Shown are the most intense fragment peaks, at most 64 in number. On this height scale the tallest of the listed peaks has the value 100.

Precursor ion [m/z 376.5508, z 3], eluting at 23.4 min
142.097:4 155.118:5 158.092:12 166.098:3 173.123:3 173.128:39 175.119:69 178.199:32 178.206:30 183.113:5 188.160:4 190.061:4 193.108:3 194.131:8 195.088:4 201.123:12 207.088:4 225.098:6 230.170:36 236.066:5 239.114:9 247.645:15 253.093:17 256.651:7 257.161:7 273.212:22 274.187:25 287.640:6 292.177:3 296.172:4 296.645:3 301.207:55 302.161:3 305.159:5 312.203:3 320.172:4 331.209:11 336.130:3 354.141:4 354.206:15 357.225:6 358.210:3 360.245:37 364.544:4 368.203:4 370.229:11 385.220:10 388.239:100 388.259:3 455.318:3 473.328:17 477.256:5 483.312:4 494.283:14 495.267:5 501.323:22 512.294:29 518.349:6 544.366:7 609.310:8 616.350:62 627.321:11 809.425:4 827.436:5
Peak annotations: 175.12 y1, 274.19 y2, 512.29 y4, 256.65 y4(2+), 627.32 y5, 827.44 y7, 301.21 b1, 388.24 b2, 501.32 b3, 616.35 b4, 158.09 y1-17, 257.16 y2-17, 357.23 y3-18, 358.21 y3-17, 494.28 y4-18, 495.27 y4-17, 247.65 y4-18(2+), 609.31 y5-18, 305.16 y5-18(2+), 809.43 y7-18, 370.23 b2-18, 483.31 b3-18, 368.20 b5-18(2+), 273.21 a1, 360.25 a2, 473.33 a3, 173.13 SL-28 internal, 183.11 SL-18 internal, 201.12 SL internal, 225.10 DH-28 internal, 239.11 HT internal, 253.09 DH internal, 336.13 DHT-18 internal, 354.14 DHT internal, 230.17 intact tag
Best candidate: [TMT6plex]-ASLDHTVR - 99%
Modifications: a TMT 6/10/11-plex tag on the N-terminus
Formula: C45[13C]4H83N14[15N]O15
Theoretical neutral mass: 1126.6298 Da
Precursor error: +0.7 ppm
Matched intensity: 77%
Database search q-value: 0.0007
Protein match: Peroxisomal bifunctional enzyme (Ehhadh, Q9DBM2)

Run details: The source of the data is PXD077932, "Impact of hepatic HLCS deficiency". The sample originates from Mus musculus. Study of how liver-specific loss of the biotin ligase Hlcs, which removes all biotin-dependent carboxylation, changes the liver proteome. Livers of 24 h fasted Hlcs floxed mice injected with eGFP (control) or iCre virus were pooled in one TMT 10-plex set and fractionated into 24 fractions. Experimental condition: run type: fraction series; material: liver; genotype: Hlcs floxed; time: 24 h fasted; tmt mix: eGFP-injected control and iCre-injected Hlcs liver knockout; fraction: 20. Protease for the digest: trypsin. Spectra from Orbitrap Fusion Lumos, fragmentation method HCD.